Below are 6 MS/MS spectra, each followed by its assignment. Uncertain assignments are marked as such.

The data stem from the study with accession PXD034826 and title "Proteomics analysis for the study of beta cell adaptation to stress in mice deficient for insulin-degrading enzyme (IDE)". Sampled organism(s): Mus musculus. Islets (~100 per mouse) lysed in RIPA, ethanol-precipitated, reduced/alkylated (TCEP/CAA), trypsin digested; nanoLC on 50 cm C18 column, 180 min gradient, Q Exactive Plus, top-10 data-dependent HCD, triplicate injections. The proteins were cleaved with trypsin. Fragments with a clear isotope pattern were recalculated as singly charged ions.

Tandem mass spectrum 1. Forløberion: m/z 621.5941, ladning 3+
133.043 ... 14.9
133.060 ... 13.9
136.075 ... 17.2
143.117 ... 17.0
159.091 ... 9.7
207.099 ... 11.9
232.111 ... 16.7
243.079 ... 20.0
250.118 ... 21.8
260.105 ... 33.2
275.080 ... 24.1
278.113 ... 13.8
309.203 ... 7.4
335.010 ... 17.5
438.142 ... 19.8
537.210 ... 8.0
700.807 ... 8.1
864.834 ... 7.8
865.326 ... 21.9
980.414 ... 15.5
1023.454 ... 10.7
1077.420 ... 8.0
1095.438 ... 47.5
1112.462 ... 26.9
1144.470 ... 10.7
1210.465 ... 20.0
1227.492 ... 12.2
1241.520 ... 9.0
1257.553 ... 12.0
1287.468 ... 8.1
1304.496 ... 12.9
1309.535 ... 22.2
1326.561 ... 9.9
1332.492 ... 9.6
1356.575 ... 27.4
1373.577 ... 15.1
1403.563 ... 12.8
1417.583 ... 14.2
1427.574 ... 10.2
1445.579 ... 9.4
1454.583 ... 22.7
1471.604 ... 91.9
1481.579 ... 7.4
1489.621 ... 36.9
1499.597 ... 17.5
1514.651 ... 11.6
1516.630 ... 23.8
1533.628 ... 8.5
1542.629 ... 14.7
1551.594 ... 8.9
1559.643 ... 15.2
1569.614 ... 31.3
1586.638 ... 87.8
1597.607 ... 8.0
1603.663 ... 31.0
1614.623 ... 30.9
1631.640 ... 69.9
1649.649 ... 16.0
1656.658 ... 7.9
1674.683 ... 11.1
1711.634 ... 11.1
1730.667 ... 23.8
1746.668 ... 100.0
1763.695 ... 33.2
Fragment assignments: y14-NH3 1746.668; y12-H2O 1471.604; y13-NH3 1586.638; y12 1489.621; b2 260.105; y14 1763.695; y13 1603.663; int C(+57.02)N 275.080; y11-NH3 1309.535; int NY-CO 250.118; y10-NH3 1210.465; int C(+57.02)NY 438.142; Y immonium 136.075; a2 232.111; C(cam) immonium 133.043; y1 133.060; int NY 278.113; y10 1227.492; y11 1326.561; W immonium 159.091; b4 537.210
Best candidate: VC(+57.02)NYVDWIQNTIADN with a calcium ion in place of two protons (+37.947 Da) (unlocalised) (very low)

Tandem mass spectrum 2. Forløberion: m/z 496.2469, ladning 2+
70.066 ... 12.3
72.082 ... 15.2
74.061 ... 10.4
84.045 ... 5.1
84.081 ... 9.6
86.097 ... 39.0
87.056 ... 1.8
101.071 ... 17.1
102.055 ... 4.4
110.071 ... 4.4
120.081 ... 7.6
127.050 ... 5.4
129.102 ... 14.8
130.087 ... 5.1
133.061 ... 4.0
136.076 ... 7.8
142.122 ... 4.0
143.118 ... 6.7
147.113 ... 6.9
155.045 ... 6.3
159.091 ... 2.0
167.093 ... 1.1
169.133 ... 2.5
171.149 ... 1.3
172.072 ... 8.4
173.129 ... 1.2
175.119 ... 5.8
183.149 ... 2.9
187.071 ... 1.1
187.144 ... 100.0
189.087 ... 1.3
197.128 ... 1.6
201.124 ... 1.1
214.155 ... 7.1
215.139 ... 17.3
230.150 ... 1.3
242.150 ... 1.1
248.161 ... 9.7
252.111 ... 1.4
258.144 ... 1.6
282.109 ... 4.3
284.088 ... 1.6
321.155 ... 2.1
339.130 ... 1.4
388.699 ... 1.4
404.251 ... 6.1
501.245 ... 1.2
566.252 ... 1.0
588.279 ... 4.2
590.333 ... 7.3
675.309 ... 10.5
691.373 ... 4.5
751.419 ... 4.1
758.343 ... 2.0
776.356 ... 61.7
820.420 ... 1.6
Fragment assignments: V immonium 72.082; y1-H2O 129.102; T immonium 74.061; y2 248.161; K-NH3 immonium 84.081; b2 172.072; y5 590.333; y1 147.113; b2-NH3 155.045; y4 404.251; E-H2O immonium 84.045; y1-NH3 130.087; y6 691.373; E immonium 102.055; W immonium 159.091; N immonium 87.056; y7 820.420; b3-NH3 284.088; y2-H2O 230.150
Best candidate: GNETWGVTK (very high)
Mods: none; Calculated monoisotopic mass: 990.4771 Da; From protein: Calreticulin (Calr, P14211)

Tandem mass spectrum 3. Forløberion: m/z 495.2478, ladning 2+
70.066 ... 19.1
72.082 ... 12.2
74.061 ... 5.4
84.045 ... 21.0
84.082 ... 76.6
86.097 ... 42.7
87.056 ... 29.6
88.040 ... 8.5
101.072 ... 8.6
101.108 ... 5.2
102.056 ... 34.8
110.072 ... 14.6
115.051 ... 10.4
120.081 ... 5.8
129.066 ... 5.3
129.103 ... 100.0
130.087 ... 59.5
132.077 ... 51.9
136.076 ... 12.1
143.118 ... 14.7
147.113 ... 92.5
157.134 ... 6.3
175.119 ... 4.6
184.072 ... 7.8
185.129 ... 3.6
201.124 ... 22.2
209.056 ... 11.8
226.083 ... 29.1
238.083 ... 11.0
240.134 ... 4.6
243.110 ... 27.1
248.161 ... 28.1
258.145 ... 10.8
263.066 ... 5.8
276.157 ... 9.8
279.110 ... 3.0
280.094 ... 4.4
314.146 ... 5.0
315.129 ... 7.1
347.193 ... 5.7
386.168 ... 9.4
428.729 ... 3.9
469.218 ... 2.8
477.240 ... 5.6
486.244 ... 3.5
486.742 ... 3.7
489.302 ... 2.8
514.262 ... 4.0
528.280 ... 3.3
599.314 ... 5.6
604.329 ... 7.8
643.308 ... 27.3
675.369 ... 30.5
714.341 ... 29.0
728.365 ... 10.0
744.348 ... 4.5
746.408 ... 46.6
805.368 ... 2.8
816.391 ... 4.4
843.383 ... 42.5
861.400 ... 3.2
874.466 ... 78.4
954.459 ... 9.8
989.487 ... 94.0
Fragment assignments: y1-H2O 129.103; parent 989.487; y1 147.113; K-NH3 immonium 84.082; y1-NH3 130.087; y7 746.408; L/I immonium 86.097; b8 843.383; y6 675.369; a1 87.056; b2-H2O 226.083; y2 248.161; Q-NH3 immonium 84.045; b4 386.168; Q immonium 101.072; D immonium 88.040; y5 604.329; b3 315.129; T immonium 74.061; K immonium 101.108; parent-NH3^2 486.742; parent-H2O^2 486.244; y4 489.302
Best candidate: NQ(+0.98)AADQITK (low); else N(+0.98)QAADQITK (low)
Positional isomers that this scan does not fully resolve.
From protein: Succinate--CoA ligase [GDP-forming] subunit beta, mitochondrial (Suclg2, Q9Z2I8)

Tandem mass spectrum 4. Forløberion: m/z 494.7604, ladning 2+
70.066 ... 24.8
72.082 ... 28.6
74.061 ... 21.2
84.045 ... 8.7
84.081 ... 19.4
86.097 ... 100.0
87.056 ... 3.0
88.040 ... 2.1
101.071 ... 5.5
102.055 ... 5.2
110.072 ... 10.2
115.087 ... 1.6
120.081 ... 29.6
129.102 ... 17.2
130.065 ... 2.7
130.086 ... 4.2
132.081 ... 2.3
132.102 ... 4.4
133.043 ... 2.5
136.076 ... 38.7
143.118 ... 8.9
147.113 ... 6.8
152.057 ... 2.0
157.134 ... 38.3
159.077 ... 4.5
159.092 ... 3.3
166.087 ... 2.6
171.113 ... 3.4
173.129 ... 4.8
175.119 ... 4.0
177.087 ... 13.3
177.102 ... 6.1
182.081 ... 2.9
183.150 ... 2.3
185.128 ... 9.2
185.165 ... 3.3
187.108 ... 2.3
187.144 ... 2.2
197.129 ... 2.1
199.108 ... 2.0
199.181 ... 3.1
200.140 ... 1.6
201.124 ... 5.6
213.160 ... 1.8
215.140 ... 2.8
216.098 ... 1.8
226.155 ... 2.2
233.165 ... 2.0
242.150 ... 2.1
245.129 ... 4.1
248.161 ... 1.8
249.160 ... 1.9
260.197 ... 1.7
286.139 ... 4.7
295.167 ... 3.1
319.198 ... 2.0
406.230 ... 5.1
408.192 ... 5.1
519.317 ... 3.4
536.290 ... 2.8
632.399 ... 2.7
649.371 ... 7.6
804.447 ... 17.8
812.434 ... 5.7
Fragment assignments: L/I immonium 86.097; Y immonium 136.076; F immonium 120.081; P immonium 70.066; T immonium 74.061; K-NH3 immonium 84.081; y2 177.087; b5 649.371; b6 812.434; int PFY 408.192; y2-H2O 159.077; int PF 245.129; b4 536.290; b2 226.155
Best candidate: KPFYLYTG (very low)

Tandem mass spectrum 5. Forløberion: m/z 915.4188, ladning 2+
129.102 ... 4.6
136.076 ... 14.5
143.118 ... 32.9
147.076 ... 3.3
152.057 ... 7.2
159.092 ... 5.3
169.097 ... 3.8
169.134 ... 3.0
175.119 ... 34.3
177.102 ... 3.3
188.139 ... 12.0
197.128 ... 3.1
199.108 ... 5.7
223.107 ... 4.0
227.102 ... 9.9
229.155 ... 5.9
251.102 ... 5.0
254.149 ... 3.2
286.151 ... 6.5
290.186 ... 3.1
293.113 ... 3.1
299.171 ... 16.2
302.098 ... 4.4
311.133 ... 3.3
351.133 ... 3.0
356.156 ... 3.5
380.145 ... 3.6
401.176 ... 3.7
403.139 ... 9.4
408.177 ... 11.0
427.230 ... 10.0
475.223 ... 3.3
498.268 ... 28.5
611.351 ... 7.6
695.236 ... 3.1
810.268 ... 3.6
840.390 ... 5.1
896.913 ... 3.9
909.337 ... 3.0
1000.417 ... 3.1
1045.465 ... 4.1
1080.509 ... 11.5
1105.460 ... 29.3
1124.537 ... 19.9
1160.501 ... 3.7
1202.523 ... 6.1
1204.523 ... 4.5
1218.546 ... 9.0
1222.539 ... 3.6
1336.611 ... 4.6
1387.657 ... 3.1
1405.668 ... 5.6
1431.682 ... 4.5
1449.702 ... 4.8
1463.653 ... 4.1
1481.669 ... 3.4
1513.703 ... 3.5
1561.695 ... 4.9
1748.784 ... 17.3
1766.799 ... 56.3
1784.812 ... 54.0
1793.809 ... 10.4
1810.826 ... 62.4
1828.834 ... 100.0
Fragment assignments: parent 1828.834; y1 175.119; b3 401.176
Best candidate: EDRFSAPPSRSHDGDR picked at isotope +1 (very low); else YSSRNWNMEETRTR (very low)
Different peptides fit this precursor.

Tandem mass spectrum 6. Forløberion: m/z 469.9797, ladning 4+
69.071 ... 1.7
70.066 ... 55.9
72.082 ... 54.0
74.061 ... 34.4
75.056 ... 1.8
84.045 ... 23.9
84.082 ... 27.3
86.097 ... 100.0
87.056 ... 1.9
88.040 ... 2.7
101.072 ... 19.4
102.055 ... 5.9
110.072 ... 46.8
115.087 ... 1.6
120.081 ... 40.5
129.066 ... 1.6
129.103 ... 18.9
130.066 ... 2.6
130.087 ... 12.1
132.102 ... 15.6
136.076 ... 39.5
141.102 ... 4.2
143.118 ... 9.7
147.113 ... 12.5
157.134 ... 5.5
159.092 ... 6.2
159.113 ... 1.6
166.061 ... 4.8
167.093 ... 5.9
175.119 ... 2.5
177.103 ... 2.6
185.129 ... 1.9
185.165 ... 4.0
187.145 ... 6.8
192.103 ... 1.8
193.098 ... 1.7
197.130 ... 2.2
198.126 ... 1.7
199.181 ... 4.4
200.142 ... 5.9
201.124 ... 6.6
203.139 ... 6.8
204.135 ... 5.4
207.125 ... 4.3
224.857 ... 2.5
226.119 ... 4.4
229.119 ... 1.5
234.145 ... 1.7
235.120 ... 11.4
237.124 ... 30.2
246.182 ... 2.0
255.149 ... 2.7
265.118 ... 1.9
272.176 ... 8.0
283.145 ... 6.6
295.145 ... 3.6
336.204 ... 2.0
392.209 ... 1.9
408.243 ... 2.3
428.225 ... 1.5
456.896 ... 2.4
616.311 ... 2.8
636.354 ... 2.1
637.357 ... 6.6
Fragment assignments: P immonium 70.066; V immonium 72.082; H immonium 110.072; F immonium 120.081; Y immonium 136.076; y1^2 74.061; a2 237.124; K-NH3 immonium 84.082; Q-NH3 immonium 84.045; Q immonium 101.072; y1-H2O 129.103; y1 147.113; y1-NH3 130.087; int PH 235.120; int PH-CO 207.125; y11^2 616.311; D immonium 88.040; y12^3 456.896; y2 246.182; b2 265.118; y7^2 392.209
Best candidate: TYFPHFDVSH(+57.02)GSAQVK (very low)